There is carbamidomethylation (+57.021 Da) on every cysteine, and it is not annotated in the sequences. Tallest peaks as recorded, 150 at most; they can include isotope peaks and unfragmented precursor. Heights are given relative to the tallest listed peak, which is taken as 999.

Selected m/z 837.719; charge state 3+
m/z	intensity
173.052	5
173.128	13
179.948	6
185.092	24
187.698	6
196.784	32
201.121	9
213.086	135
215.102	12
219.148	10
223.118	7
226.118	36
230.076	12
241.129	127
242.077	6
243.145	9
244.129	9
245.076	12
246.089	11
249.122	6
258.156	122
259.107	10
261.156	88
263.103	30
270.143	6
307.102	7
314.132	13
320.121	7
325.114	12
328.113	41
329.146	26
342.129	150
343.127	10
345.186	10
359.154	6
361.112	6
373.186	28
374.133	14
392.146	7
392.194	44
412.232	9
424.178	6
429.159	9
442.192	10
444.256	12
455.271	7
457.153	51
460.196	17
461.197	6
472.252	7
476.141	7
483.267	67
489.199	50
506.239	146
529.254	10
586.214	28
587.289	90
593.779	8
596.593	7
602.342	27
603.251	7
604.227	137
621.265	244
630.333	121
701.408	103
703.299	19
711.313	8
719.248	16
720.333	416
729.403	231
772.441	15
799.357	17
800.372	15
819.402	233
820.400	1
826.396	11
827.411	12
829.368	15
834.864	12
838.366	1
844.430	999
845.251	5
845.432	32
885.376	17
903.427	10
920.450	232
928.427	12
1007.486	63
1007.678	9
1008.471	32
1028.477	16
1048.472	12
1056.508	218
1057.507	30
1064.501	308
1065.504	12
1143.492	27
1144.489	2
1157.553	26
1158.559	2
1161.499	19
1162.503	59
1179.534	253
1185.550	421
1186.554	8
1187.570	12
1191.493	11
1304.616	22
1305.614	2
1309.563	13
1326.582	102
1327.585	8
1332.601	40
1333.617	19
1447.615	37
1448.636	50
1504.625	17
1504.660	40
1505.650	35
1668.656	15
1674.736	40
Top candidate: TRPGAFVDPDEFDGSTVVDNMNK, firm, 99%
Modified residues: none
Chemical formula: C107H163N29O39S
Theoretical neutral mass: 2510.1384 Da
Matched intensity: 85%
Cleavages seen: 18 of 22
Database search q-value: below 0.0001
Protein match: NEDD8-activating enzyme E1 catalytic subunit (SMACR_05822, A0A8S8ZHT9)
Taxon: Sordaria macrospora
Residues the ladder does not order: T1-R2, P3-G4, P9-D10, N22-K23
Fragment assignments:
| m/z | ion |
|---|---|
| 173.13 | int TV-CO |
| 185.09 | int DP-CO |
| 201.12 | int TV |
| 213.09 | int DP |
| 215.10 | int VD |
| 226.12 | int PGA |
| 230.08 | int DN |
| 241.13 | b2-NH3 |
| 243.15 | y2-H2O |
| 244.13 | y2-NH3 |
| 245.08 | int DE |
| 246.09 | int NM |
| 258.16 | b2 |
| 261.16 | y2 |
| 263.10 | int FD |
| 320.12 | int FDG |
| 328.11 | int DPD |
| 329.15 | int VDN |
| 342.13 | int PDE |
| 373.19 | int PGAF |
| 374.13 | int DEF-H2O |
| 392.15 | int DEF |
| 392.19 | y3 |
| 412.23 | b4 |
| 455.27 | a5 |
| 457.15 | int DPDE |
| 472.25 | int PGAFV |
| 483.27 | b5 |
| 489.20 | int PDEF |
| 506.24 | y4 |
| 602.34 | a6 |
| 603.25 | y5-H2O |
| 604.23 | int PDEFD |
| 621.27 | y5 |
| 630.33 | b6 |
| 701.41 | a7 |
| 720.33 | y6 |
| 729.40 | b7 |
| 819.40 | y7 |
| 820.40 | y7 iso1 |
| 827.41 | b8-NH3 |
| 844.43 | b8 |
| 845.43 | b8 iso1 |
| 903.43 | y8-NH3 |
| 920.45 | y8 |
| 1007.49 | y9 |
| 1056.51 | b10 |
| 1057.51 | b10 iso1 |
| 1064.50 | y10 |
| 1065.50 | y10 iso1 |
| 1157.55 | a11 |
| 1158.56 | a11 iso1 |
| 1162.50 | y11-NH3 |
| 1179.53 | y11 |
| 1185.55 | b11 |
| 1186.55 | b11 iso1 |
| 1309.56 | y12-NH3 |
| 1504.66 | b14 |
| 1674.74 | b16-H2O |

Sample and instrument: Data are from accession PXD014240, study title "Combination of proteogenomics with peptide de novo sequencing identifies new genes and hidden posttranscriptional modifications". The biological material was derived from Sordaria macrospora. Sample conditions: strain: R19027 (wild type); genotype: wild type; genome: PRJNA391581; material: mycelium; time: 7 days; medium: BMM liquid medium; method: trypsin digestion, pH 8. Peptides were generated by digestion with trypsin.